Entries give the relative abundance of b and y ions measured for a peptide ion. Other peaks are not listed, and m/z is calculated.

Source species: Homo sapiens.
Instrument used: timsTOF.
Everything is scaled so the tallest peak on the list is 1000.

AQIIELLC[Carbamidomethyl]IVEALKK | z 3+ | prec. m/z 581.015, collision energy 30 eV
459.329   250 [y4] / 537.323   1000 [y9++]
555.314   355 [b5] / 588.372   302 [y5]
593.865   327 [y10++] / 658.386   343 [y11++]
668.398   278 [b6] / 687.440   262 [y6]
714.928   395 [y12++] / 771.470   149 [y13++]
800.524   250 [y7] / 941.512   226 [b8]
960.555   331 [y8] / 1073.639   286 [y9]
1186.723   194 [y10] / 1315.765   141 [y11]

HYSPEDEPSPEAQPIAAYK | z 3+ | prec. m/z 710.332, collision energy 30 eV
301.130   127 [b2] / 310.176   234 [y2]
331.697   388 [y6++] / 381.213   271 [y3]
388.162   104 [b3] / 429.667   318 [b7++]
452.250   343 [y4] / 478.193   311 [b8++]
485.214   216 [b4] / 521.709   202 [b9++]
544.293   1000 [y10++] / 565.334   174 [y5]
587.809   209 [y11++] / 614.257   259 [b5]
634.757   281 [b11++] / 636.335   463 [y12++]
662.387   398 [y6] / 670.276   139 [b12++]
729.284   197 [b6] / 734.305   269 [b13++]
790.446   147 [y7] / 858.326   622 [b7]
861.483   537 [y8] / 874.892   182 [b16++]
910.410   328 [b17++] / 914.934   348 [y17++]
955.379   169 [b8] / 990.525   202 [y9]
996.465   159 [y18++] / 1042.411   343 [b9]
1087.578   313 [y10] / 1139.464   142 [b10]
1174.610   80 [y11] / 1268.507   219 [b11]
1271.663   102 [y12] / 1339.544   77 [b12]
1467.602   144 [b13]

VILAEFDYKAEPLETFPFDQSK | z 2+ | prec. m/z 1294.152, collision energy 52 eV
362.203   541 [y3] / 526.324   640 [b5]
721.352   1000 [y6] / 868.420   577 [y7]
1279.657   622 [b11] / 1308.647   504 [y11]
1618.836   820 [b14]

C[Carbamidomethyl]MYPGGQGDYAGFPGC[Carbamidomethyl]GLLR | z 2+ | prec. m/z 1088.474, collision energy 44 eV
455.142   1000 [b3] / 458.309   620 [y4]
609.216   472 [b5] / 675.361   394 [y6]
772.413   747 [y7] / 794.296   345 [b7]
919.482   246 [y8] / 966.344   591 [b9]
976.503   394 [y9] / 1200.445   246 [b11]
1210.604   324 [y11] / 1257.466   190 [b12]
1382.652   373 [y13] / 1404.535   268 [b13]
1510.711   345 [y14]

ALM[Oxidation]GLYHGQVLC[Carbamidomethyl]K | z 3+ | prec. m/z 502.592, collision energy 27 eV
307.143   536 [y2] / 332.164   687 [b3]
420.228   483 [y3] / 421.221   716 [y7++]
430.210   318 [b8++] / 502.269   493 [b5]
502.753   389 [y8++] / 519.296   284 [y4]
559.295   427 [y9++] / 587.805   1000 [y10++]
661.323   834 [y11++] / 704.376   616 [y6]
717.865   407 [y12++] / 841.435   327 [y7]
1004.498   204 [y8] / 1086.540   175 [b10]

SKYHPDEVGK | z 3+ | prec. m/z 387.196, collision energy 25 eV
274.140   469 [y5++] / 379.198   390 [b3]
391.196   140 [y7++] / 432.245   610 [y4]
472.727   841 [y8++] / 478.727   1000 [b8++]
516.257   317 [b4] / 547.272   708 [y5]
644.325   732 [y6] / 781.384   549 [y7]
857.379   348 [b7]

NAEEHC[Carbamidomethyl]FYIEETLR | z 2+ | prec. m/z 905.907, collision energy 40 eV
315.130   898 [b3] / 518.293   929 [y4]
581.231   490 [b5] / 741.262   479 [b6]
1070.552   1000 [y8] / 1367.641   337 [y10]
1496.684   745 [y11]